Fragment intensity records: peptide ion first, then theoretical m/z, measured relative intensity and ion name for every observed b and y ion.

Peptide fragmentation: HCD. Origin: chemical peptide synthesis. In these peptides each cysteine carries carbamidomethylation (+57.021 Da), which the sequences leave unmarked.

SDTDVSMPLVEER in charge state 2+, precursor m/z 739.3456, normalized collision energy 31
peak(175.119, 12) [y1];
peak(203.066, 18) [b2];
peak(304.114, 7) [b3];
peak(304.162, 8) [y2];
peak(371.708, 2) [y6++];
peak(419.141, 26) [b4];
peak(433.204, 9) [y3];
peak(518.209, 8) [b5];
peak(532.273, 4) [y4];
peak(605.241, 4) [b6];
peak(645.357, 3) [y5];
peak(736.282, 2) [b7];
peak(742.409, 81) [y6];
peak(873.450, 24) [y7];
peak(960.482, 100) [y8];
peak(1059.550, 17) [y9];
peak(1174.577, 13) [y10];
peak(1275.625, 5) [y11]

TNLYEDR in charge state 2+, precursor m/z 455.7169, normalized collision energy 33
peak(175.119, 42) [y1];
peak(216.098, 80) [b2];
peak(290.146, 34) [y2];
peak(291.630, 4) [y4++];
peak(329.182, 11) [b3];
peak(419.188, 58) [y3];
peak(582.252, 100) [y4];
peak(695.336, 91) [y5];
peak(809.379, 12) [y6]

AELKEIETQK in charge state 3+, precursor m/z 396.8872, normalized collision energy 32
peak(147.113, 43) [y1];
peak(188.613, 1) [y3++];
peak(201.087, 67) [b2];
peak(275.171, 21) [y2];
peak(314.171, 6) [b3];
peak(376.219, 71) [y3];
peak(438.245, 50) [y7++];
peak(442.266, 4) [b4];
peak(494.787, 19) [y8++];
peak(505.262, 52) [y4];
peak(559.309, 3) [y9++];
peak(571.309, 29) [b5];
peak(618.346, 50) [y5];
peak(684.393, 6) [b6];
peak(747.388, 100) [y6];
peak(813.435, 1) [b7];
peak(875.483, 24) [y7]

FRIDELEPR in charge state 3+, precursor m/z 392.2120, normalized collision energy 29
peak(136.589, 4) [y2++];
peak(175.119, 19) [y1];
peak(257.653, 1) [y4++];
peak(266.648, 3) [b4++];
peak(272.172, 100) [y2];
peak(304.177, 9) [b2];
peak(331.169, 3) [b5++];
peak(401.214, 24) [y3];
peak(417.261, 2) [b3];
peak(514.298, 15) [y4];
peak(532.288, 35) [b4];
peak(643.341, 4) [y5];
peak(661.330, 61) [b5];
peak(758.368, 1) [y6];
peak(774.414, 14) [b6];
peak(903.457, 1) [b7]

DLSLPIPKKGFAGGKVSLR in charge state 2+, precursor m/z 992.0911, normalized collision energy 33
peak(175.119, 17) [y1];
peak(229.118, 21) [b2];
peak(288.203, 3) [y2];
peak(316.150, 46) [b3];
peak(375.235, 4) [y3];
peak(429.234, 6) [b4];
peak(474.303, 2) [y4];
peak(496.288, 1) [y10++];
peak(526.287, 13) [b5];
peak(560.335, 17) [y11++];
peak(602.398, 1) [y5];
peak(624.383, 7) [y12++];
peak(659.420, 3) [y6];
peak(672.909, 100) [y13++];
peak(716.441, 8) [y7];
peak(729.451, 4) [y14++];
peak(755.443, 1) [b15++];
peak(777.978, 41) [y15++];
peak(787.478, 9) [y8];
peak(834.520, 8) [y16++];
peak(878.036, 7) [y17++];
peak(934.578, 17) [y18++];
peak(991.568, 63) [y10];
peak(1119.663, 20) [y11];
peak(1247.758, 4) [y12];
peak(1344.811, 54) [y13];
peak(1457.895, 4) [y14];
peak(1554.948, 9) [y15]

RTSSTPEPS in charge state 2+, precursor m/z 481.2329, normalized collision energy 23
peak(106.050, 1) [y1];
peak(203.103, 92) [y2];
peak(315.664, 2) [b6++];
peak(380.185, 1) [b7++];
peak(428.712, 3) [b8++];
peak(429.198, 3) [y4];
peak(432.220, 1) [b4];
peak(533.268, 15) [b5];
peak(630.321, 1) [b6];
peak(759.363, 100) [b7]

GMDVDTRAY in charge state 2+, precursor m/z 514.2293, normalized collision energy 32
peak(182.081, 8) [y1];
peak(189.069, 30) [b2];
peak(253.118, 3) [y2];
peak(304.096, 40) [b3];
peak(362.685, 1) [y6++];
peak(403.165, 1) [b4];
peak(409.219, 5) [y3];
peak(485.719, 1) [y8++];
peak(510.267, 100) [y4];
peak(625.294, 79) [y5];
peak(724.362, 36) [y6];
peak(775.340, 3) [b7];
peak(839.389, 93) [y7];
peak(846.377, 2) [b8]

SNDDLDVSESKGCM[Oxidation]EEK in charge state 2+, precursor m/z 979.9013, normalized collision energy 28
peak(276.155, 11) [y2];
peak(432.136, 37) [b4];
peak(545.220, 20) [b5];
peak(660.247, 48) [b6];
peak(707.795, 15) [y12++];
peak(759.316, 16) [b7];
peak(764.337, 24) [y13++];
peak(769.286, 59) [y6];
peak(821.850, 15) [y14++];
peak(879.364, 23) [y15++];
peak(984.412, 23) [y8];
peak(1113.455, 13) [y9];
peak(1200.487, 100) [y10];
peak(1299.556, 40) [y11];
peak(1414.583, 15) [y12]